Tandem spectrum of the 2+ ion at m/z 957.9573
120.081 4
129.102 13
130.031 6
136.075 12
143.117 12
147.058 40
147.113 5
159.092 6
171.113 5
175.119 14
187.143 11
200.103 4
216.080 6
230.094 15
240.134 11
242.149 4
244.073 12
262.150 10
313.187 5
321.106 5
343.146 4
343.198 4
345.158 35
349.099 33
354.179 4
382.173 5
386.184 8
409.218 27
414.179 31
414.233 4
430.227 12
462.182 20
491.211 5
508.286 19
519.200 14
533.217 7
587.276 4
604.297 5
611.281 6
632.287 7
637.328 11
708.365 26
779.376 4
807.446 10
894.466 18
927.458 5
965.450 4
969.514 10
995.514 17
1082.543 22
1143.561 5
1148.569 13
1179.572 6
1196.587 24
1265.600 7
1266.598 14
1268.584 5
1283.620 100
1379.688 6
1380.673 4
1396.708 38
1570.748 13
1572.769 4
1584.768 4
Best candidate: AVC[+57.0215]M[+57.0215]ISNSTSVAEVFSR [likely, 75%]; alternatively [+57.0215]-AVC[+57.0215]MISNSTSVAEVFSR [long shot, 15%]
Same sequence; the site is what is uncertain.
Neutral mass: 1913.900 Da
Identified fragments for the leading candidate:
175.119: y1
262.150: y2
409.218: y3
508.286: y4
637.328: y5
708.365: y6
894.466: y8
995.514: y9
1082.543: y10
1196.587: y11
1283.620: y12
1396.708: y13
1584.768: y14
171.113: b2
519.200: b4
632.287: b5
1265.600: y12-H2O
1266.598: y12-NH3
1379.688: y13-NH3
143.117: a2
491.211: a4
604.297: a5
321.106: internal-C[+57.0215]M[+57.0215]-CO
349.099: internal-C[+57.0215]M[+57.0215]
462.182: internal-C[+57.0215]M[+57.0215]I
120.081: Imm-F

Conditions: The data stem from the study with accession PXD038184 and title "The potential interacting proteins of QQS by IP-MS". Source species: Arabidopsis thaliana. Sample conditions: material: anthers; time: flower stage 12-15; extract: immunoprecipitate. The digest was prepared with trypsin. How were the spectra acquired? On LTQ, using HCD.